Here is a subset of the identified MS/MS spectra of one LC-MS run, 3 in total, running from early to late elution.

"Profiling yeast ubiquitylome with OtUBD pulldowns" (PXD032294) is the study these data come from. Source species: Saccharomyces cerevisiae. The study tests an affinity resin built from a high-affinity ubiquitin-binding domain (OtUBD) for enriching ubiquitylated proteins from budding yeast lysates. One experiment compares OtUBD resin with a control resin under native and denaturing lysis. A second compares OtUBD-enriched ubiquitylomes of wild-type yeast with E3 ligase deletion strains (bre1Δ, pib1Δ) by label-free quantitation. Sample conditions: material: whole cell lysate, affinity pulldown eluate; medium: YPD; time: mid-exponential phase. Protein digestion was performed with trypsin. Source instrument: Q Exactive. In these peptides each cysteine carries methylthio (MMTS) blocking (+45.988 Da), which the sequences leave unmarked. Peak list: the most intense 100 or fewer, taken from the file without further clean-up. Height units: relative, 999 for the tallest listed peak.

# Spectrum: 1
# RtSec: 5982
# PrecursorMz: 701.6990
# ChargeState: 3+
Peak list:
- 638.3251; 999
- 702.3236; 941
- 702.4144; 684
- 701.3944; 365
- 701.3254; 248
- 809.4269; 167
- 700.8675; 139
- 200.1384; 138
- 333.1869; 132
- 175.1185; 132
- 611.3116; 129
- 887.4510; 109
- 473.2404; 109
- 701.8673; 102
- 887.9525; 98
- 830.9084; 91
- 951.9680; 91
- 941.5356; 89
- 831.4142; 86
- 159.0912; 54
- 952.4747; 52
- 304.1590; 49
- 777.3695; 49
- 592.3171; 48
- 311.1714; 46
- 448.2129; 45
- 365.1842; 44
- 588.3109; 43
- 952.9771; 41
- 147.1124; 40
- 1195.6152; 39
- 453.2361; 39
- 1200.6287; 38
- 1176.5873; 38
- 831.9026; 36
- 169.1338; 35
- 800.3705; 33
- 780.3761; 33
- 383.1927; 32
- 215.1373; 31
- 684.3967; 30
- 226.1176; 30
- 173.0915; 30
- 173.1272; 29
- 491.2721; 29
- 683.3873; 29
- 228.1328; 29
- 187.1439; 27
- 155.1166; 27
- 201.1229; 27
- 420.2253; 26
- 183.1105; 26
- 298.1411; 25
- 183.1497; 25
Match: AKELTALLSDDERLNEER isolated at M+1 0.90
Modifications: none; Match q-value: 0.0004; Taxon: Saccharomyces cerevisiae; Residues whose order the peaks leave open: A1-K2, A6-D11, E12-E16
Matched peaks: y1 175.1185, b2-NH3 183.1105, b2 200.1384, y2 304.1590, b3-H2O 311.1714, y7^2 473.2404, y13^2 780.3761, y14^2 830.9084, y14^2 isotope 831.4142, y15^2 887.4510, y15^2 isotope 887.9525, y16^2 951.9680, y16^2 isotope 952.4747, y16^2 2nd isotope 952.9771

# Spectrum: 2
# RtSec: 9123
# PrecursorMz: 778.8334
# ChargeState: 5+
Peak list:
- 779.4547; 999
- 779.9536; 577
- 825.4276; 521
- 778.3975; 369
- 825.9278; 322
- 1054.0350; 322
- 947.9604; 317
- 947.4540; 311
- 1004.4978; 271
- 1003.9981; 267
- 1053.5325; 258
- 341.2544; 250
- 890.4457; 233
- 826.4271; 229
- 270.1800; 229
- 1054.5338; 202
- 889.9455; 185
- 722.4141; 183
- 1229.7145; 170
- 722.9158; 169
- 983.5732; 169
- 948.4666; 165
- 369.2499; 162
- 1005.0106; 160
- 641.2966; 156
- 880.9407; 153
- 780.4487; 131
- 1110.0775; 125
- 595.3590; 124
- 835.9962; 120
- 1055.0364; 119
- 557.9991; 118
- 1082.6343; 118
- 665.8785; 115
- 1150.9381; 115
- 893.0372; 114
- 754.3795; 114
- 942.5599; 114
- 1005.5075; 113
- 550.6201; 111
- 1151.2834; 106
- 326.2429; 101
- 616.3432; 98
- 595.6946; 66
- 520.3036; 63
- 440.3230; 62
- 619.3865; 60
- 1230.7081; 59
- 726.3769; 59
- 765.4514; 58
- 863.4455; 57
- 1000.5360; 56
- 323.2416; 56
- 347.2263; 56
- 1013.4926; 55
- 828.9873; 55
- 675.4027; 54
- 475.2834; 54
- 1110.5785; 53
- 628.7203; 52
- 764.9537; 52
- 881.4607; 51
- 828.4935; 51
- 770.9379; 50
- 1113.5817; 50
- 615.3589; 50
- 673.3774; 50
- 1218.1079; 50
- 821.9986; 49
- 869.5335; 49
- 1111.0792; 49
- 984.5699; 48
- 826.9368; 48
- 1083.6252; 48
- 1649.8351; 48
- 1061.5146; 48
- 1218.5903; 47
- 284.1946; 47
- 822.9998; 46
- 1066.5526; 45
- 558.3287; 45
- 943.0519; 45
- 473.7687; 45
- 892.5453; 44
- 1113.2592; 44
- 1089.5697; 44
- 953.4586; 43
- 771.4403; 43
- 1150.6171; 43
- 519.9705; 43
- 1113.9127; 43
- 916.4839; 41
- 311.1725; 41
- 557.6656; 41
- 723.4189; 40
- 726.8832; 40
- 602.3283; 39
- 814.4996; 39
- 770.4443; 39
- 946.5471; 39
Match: VKLVLAAGTWQRPHLIVLDEPTNYLDRDSLGALSK isolated at M+1 0.90
Modifications: none; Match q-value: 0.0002; Taxon: Saccharomyces cerevisiae; Residues whose order the peaks leave open: V1-L3, L5-H14, P21-T22, N23-D26, R27-D28, S29-L30, G31-A32, L33-K35
Matched peaks: internal-VLA 284.1946, b3-H2O 323.2416, internal-LVL 326.2429, b3 341.2544, y3 347.2263, b4 440.3230, y9^2 473.7687, y5 475.2834, b14^3 519.9705, b14^3 isotope 520.3036, y15^3 550.6201, b15^3 557.6656, b15^3 isotope 557.9991, b15^3 2nd isotope 558.3287, b16^3 595.3590, b16^3 isotope 595.6946, y7 675.4027, y13^2 726.3769, y13^2 isotope 726.8832, b14-H2O^2 770.4443, b14-NH3^2 770.9379, b14-NH3^2 isotope 771.4403, y15^2 825.4276, y15^2 isotope 825.9278, y15^2 2nd isotope 826.4271, b15^2 835.9962, y16-H2O^2 880.9407, y16^2 889.9455, y16^2 isotope 890.4457, b16^2 892.5453, y17^2 947.4540, y17^2 isotope 947.9604, y17^2 2nd isotope 948.4666, y18^2 1003.9981, y18^2 isotope 1004.4978, y19^2 1053.5325, y19^2 isotope 1054.0350, y19^2 2nd isotope 1054.5338, y19^2 3rd isotope 1055.0364, y20^2 1110.0775, y20^2 isotope 1110.5785, y20^2 2nd isotope 1111.0792, y31^3 1150.6171, y15 1649.8351

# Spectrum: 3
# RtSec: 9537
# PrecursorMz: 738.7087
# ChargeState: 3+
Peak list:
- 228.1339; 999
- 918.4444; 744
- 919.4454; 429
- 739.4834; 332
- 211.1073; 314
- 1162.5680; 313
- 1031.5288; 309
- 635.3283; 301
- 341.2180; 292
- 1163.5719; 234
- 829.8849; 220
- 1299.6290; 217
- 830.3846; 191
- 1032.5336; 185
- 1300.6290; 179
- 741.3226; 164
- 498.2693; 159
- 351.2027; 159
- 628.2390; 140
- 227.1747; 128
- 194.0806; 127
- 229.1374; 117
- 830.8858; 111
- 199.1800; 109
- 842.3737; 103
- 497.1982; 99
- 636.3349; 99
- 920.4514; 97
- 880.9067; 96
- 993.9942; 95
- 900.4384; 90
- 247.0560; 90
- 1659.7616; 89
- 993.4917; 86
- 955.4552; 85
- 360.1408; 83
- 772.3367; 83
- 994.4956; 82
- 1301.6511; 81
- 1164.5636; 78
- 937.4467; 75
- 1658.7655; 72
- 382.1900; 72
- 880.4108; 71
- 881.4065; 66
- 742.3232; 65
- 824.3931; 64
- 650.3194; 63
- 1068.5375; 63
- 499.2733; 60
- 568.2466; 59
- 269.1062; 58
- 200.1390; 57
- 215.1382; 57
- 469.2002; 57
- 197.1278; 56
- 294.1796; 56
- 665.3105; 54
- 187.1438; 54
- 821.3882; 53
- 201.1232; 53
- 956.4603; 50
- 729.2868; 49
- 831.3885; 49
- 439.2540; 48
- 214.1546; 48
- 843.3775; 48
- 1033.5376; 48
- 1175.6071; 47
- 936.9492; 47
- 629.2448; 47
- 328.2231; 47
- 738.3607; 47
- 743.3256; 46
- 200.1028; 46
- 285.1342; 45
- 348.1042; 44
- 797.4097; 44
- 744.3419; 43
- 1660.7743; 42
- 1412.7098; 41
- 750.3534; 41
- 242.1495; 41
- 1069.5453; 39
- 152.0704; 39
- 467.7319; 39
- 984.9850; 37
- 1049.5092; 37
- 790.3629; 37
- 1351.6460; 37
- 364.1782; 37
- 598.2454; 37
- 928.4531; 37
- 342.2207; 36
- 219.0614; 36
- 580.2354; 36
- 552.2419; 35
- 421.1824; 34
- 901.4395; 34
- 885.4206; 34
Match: VQLLTPCLHMLPADHFGFK isolated at M+1 0.99
Modifications: only the fixed ones; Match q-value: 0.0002; Taxon: Saccharomyces cerevisiae; Residues whose order the peaks leave open: V1-Q2, P6-C7, F18-K19
Matched peaks: internal-LT-CO 187.1438, internal-LT-H2O 197.1278, internal-LL-CO 199.1800, a2 200.1390, b2-NH3 211.1073, internal-QL-CO 214.1546, internal-LT 215.1382, internal-PC-CO 219.0614, internal-LL 227.1747, b2 228.1339, b2 isotope 229.1374, internal-QL 242.1495, internal-PC 247.0560, internal-HM 269.1062, internal-HF 285.1342, y2 294.1796, internal-LLT 328.2231, b3 341.2180, b3 isotope 342.2207, internal-TPC 348.1042, y3 351.2027, internal-PCL 360.1408, internal-LHM 382.1900, internal-PADH 421.1824, internal-PCLH 497.1982, y4 498.2693, y4 isotope 499.2733, internal-PADHF 568.2466, internal-PCLHM 628.2390, internal-PCLHM isotope 629.2448, y5 635.3283, y5 isotope 636.3349, y11^2 650.3194, internal-PCLHML 741.3226, internal-PCLHML isotope 742.3232, internal-PCLHML 2nd isotope 743.3256, y6 750.3534, y7 821.3882, y14^2 829.8849, y14^2 isotope 830.3846, y14^2 2nd isotope 830.8858, y14^2 3rd isotope 831.3885, y15^2 880.4108, y15^2 isotope 880.9067, y15^2 2nd isotope 881.4065, y8-H2O 900.4384, y8-H2O isotope 901.4395, y8 918.4444, y8 isotope 919.4454, y8 2nd isotope 920.4514, y16^2 936.9492, y16^2 isotope 937.4467, y17-NH3^2 984.9850, y17^2 993.4917, y17^2 isotope 993.9942, y17^2 2nd isotope 994.4956, y9 1031.5288, y9 isotope 1032.5336, y9 2nd isotope 1033.5376, y10 1162.5680, y10 isotope 1163.5719, y11 1299.6290, y11 isotope 1300.6290, y12 1412.7098, y14 1658.7655, y14 isotope 1659.7616, y14 2nd isotope 1660.7743